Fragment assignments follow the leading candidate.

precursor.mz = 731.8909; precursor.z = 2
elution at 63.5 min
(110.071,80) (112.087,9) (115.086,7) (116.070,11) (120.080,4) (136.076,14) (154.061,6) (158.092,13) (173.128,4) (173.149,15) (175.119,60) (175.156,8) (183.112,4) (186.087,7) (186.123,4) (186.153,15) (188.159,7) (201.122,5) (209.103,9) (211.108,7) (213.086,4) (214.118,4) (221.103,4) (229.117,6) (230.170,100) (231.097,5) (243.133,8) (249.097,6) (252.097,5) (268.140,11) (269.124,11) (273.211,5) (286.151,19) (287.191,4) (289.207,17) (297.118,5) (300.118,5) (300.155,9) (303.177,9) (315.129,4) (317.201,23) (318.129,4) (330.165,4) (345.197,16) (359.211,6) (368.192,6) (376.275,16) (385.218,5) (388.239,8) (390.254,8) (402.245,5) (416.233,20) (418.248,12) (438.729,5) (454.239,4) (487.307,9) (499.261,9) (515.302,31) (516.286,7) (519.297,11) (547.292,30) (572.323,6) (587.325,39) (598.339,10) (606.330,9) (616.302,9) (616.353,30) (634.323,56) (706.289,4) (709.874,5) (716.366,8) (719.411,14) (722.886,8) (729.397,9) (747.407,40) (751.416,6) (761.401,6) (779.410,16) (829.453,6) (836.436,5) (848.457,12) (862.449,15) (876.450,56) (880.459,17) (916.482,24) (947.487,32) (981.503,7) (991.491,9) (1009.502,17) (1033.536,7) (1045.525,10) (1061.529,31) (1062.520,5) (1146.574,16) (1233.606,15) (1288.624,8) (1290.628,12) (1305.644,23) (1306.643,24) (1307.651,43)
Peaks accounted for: 230.17 is tag ion, 175.12 is y_1, 634.32 is b_4, 876.45 is b_6, 747.41 is b_5, 587.33 is y_5, 947.49 is b_7, 1061.53 is b_8, 547.29 is b_3, 916.48 is y_8, 317.20 is b_1, 286.15 is y_2-17, 289.21 is a_1, 1146.57 is y_10, 719.41 is a_5, 158.09 is y_1-17, 418.25 is b_2, 848.46 is a_6, 519.30 is a_3, 1045.53 is y_9, 606.33 is a_4, 112.09 is immonium R-17, 729.40 is b_5-18, 499.26 is y_4-17, 303.18 is y_2, 390.25 is a_2, 716.37 is y_6, 722.89 is precursor-18^2, 1033.54 is a_8, 516.29 is y_4, 829.45 is y_7, 402.25 is y_3, 300.12 is internal TES-18, 385.22 is y_3-17, 315.13 is internal Q(+0.98)AN, 318.13 is internal TES, 330.17 is internal ESL
Assignment: (+229.16)-STESLQ(+0.98)ANVQR
Certainty: 99%
Alternative assignments: nothing close
Error: +3.2 ppm
Bonds covered: 10 of 10
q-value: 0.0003
Source protein: Large ribosomal subunit protein eL13 (RPL13, P26373)
Location: 106-116
Taxon: Homo sapiens
Order not shown by the fragments: none

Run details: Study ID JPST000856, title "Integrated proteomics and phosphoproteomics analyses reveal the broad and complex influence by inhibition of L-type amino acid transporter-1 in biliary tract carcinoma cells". Source organism: Homo sapiens. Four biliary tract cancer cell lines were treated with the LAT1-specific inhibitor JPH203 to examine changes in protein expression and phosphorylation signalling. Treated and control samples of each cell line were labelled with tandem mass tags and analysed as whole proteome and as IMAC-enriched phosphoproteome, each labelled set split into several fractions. Experimental condition: strain: HuCCT1; material: biliary tract cancer cells; extract: whole proteome. Protein digestion was performed with trypsin. The mass spectrometer used for acquisition was Q Exactive.